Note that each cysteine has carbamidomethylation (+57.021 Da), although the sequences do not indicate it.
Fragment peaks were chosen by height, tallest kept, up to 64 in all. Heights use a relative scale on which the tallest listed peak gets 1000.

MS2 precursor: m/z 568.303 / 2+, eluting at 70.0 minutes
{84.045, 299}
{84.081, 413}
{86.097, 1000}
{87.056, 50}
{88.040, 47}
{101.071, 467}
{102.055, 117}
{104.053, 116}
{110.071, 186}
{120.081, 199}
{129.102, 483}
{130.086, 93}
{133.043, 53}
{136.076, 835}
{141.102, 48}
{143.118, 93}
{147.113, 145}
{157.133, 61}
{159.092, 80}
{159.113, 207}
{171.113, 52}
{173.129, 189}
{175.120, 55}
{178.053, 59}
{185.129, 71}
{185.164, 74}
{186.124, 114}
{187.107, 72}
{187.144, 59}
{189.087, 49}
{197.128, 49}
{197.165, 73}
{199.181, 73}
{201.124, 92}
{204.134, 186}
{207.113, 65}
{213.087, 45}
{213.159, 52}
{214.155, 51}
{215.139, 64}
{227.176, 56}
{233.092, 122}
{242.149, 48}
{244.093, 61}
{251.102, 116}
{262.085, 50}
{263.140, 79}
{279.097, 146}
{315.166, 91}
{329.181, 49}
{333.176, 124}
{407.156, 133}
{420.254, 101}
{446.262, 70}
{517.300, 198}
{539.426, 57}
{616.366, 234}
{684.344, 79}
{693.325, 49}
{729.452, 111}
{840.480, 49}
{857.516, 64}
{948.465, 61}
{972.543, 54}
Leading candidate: YDQLVAIEGK
Chance of being right: 0.99
Calculated mass: 1134.5921 Da | Bonds covered: 9 of 9 | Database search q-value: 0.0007 | Measured neutral mass: 1134.591 Da | Termini: one end was not made by the enzyme
Labelled peaks:
m/z 86.097: immonium L/I
m/z 136.076: immonium Y
m/z 129.102: y1-H2O
m/z 101.071: immonium Q
m/z 84.081: immonium K-NH3
m/z 84.045: immonium E-H2O
m/z 616.366: y6
m/z 517.300: y5
m/z 204.134: y2
m/z 279.097: b2
m/z 147.113: y1
m/z 407.156: b3
m/z 333.176: y3
m/z 102.055: immonium E
m/z 251.102: a2
m/z 186.124: y2-H2O
m/z 729.452: y7
m/z 420.254: y8-H2O++
m/z 143.118: int VA-CO
m/z 130.086: y1-NH3
m/z 315.166: y3-H2O
m/z 185.164: int LV-CO
m/z 187.107: y2-NH3
m/z 185.129: int AI
m/z 446.262: y4
m/z 857.516: y8
m/z 157.133: int AI-CO
m/z 244.093: int DQ
m/z 972.543: y9
m/z 171.113: int VA
m/z 213.159: int LV
m/z 214.155: int QL-CO
m/z 840.480: y8-NH3
m/z 242.149: int QL
m/z 88.040: immonium D

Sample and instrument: Sample from Nematostella vectensis. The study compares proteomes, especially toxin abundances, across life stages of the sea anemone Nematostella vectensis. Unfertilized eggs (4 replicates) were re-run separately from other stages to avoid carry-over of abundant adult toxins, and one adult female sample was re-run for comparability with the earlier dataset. The proteins had been digested by trypsin. Instrument: Q Exactive, HCD.